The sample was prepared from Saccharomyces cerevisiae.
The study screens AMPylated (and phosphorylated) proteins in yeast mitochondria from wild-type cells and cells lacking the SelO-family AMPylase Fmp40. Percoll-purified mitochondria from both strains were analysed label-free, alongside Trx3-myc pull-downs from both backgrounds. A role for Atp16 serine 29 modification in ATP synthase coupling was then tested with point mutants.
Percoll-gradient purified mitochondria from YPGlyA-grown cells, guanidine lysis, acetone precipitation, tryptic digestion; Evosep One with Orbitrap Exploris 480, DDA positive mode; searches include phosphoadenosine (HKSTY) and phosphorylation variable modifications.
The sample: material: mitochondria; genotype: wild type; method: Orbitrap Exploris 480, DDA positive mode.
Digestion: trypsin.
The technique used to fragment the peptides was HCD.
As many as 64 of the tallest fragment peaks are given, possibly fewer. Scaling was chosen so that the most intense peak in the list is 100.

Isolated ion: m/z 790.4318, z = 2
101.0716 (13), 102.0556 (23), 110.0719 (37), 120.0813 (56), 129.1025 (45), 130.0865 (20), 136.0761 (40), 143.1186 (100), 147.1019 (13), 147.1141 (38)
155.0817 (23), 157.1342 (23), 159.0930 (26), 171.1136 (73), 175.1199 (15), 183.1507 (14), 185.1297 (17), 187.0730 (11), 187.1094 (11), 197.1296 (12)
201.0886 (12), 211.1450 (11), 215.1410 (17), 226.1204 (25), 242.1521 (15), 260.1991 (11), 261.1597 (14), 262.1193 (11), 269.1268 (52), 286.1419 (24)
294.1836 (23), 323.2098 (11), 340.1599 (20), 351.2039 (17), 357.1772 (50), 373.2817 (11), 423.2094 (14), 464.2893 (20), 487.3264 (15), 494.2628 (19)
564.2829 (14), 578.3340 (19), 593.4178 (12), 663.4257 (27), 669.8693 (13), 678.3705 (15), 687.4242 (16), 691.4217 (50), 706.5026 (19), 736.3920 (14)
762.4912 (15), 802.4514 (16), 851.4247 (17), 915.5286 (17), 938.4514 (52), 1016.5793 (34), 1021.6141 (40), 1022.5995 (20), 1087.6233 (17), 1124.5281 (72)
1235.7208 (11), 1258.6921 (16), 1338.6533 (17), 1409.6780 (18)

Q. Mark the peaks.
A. 147.1141: y1 +K, 260.1991: y2 +I, 373.2817: y3 +L, 687.4242: y5 +WQ, 802.4514: y6 +D, 915.5286: y7 +L, 1016.5793: y8 +T, 1087.6233: y9 +A, 1258.6921: y11 +GN, 678.3705: y12²⁺ +P, 564.2829: b6, 129.1025: y1-H2O, 130.0865: y1-NH3, 197.1296: a2, 294.1836: a3, 101.0716: Imm-Q, 159.0930: Imm-W

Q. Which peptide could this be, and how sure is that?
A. (pyro)-QLPGNATLDWQLIK
Probability correct: 99%

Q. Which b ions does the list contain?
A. b6.